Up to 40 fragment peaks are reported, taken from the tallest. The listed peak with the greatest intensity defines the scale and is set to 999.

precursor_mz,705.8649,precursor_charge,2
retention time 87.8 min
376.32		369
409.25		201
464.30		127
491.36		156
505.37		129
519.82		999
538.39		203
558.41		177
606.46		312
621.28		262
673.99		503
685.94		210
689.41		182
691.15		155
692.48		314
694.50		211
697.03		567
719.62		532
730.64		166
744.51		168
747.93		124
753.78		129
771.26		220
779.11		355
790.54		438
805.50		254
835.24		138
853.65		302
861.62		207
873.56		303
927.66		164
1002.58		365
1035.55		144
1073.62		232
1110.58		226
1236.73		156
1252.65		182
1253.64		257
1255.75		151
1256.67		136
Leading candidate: (tmt)-ASGLWEEAYR
Estimated confidence: 99%
Formula: C61[13C]4H96N15[15N]O19
Calculated mass: 1409.7142 Da
Backbone bonds with an ion: 7 of 9
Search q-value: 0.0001
From protein: Intraflagellar transport protein 172 homolog (IFT172, Q9UG01)
Protein positions: 1067-1076
Residues the ladder does not order: S2-L4
Ions assigned: y(3) (409.25), y(4) (538.39), y(9) (1110.58), b(4) (558.41), b(5) (744.51), b(6) (873.56), b(7) (1002.58), b(8) (1073.62), b(9) (1236.73), parent-H2O 2+ (697.03)

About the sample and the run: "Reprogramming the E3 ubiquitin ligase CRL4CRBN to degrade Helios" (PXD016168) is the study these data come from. The biological source of the sample is Homo sapiens. Conditions of this sample: run type: fraction series; strain: Jurkat; material: cells; health: T-cell acute lymphoblastic leukemia cell line; time: 4 hours; tmt channels: vehicle (DMSO) x3, ALV1 1 µM, ALV2 1 µM; fraction: 14. Peptides were generated by digestion with trypsin. The instrument in this experiment was Orbitrap Fusion Lumos; ions were fragmented by CID. Expect fragment mass errors of up to 0.5 m/z.